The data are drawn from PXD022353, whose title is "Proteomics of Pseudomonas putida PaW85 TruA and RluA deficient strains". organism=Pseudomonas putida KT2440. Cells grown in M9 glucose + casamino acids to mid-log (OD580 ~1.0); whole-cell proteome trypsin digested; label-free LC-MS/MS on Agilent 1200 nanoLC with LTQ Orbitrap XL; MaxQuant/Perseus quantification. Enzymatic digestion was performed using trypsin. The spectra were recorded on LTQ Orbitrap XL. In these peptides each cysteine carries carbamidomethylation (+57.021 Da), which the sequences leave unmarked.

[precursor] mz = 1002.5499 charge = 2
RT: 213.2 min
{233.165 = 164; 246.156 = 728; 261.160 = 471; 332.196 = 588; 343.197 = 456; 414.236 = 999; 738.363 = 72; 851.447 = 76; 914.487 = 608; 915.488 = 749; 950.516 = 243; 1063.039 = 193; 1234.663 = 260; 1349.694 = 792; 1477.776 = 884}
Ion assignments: y2 +AR at 246.156, y6 at 738.363, y7 +I at 851.447, y8 +V at 950.516, y11 +ANV at 1234.663, y12 +D at 1349.694, y13 +K at 1477.776, b3 +TLQ at 343.197, b4 +A at 414.236, b17 2+ at 915.488, int. IF-CO at 233.165, int. IF at 261.160
Candidates: {"TLQAIKDANVVIFVMDAR": "99%"}
PTMs: none
Theoretical neutral mass: 2003.0874 Da
Error: -1.1 ppm
Intensity explained: 81%
Species: Pseudomonas putida
Residues the ladder does not order: T1-Q3, A8-V10, F13-D16